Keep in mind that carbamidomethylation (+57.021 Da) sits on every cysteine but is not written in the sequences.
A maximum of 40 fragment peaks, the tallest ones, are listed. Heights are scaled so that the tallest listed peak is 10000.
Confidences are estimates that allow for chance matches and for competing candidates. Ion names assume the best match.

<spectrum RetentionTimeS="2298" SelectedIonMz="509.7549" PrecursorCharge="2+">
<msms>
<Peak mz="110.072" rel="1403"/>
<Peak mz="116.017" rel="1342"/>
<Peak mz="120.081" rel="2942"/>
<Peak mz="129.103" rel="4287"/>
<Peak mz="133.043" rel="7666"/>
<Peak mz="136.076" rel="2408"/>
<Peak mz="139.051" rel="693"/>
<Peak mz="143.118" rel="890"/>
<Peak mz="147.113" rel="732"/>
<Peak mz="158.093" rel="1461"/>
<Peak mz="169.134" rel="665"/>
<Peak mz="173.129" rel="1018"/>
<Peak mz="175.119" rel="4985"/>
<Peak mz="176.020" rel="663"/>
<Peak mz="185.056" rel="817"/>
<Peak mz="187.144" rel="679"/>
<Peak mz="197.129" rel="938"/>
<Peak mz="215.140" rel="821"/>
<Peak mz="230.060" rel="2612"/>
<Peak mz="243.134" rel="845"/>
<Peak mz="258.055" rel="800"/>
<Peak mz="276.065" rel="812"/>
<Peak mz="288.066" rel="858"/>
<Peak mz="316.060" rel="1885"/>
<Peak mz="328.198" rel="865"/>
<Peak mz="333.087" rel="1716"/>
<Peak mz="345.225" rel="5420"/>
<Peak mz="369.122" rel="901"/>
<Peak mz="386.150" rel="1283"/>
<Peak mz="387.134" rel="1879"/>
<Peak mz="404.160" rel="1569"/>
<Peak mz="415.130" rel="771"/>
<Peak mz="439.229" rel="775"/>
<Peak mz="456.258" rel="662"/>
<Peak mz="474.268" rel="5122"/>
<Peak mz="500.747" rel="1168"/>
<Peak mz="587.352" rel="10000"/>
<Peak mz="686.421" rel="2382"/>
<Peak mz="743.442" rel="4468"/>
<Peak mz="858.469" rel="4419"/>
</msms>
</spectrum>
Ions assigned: 175.12: y1 +R, 743.44: y7, 858.47: y8 +D, 276.07: b2 +CD, 158.09: y1-NH3, 258.06: b2-H2O, 133.04: a1, 500.75: parent-H2O++
Top candidate: CDELAAALR [0.90]
Modified residues: only the fixed ones
Chemical formula: C41H71N13O15S
Calculated mass: 1017.4913 Da
Precursor mass error: +3.8 ppm
Bond coverage: 3 of 8
Measured neutral mass: 1017.495 Da
Residues whose order the peaks leave open: E3-L8

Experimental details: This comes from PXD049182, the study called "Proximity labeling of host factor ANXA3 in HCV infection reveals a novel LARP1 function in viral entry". Sample conditions: organism: Homo sapiens; hepatitis C virus; strain: Huh7.5; material: cell lysate streptavidin pull-down; extract: biotinylated proteins, streptavidin enrichment, in-gel trypsin digest. Proteolytic enzyme: trypsin. Fragmentation by HCD; spectra measured on Q Exactive.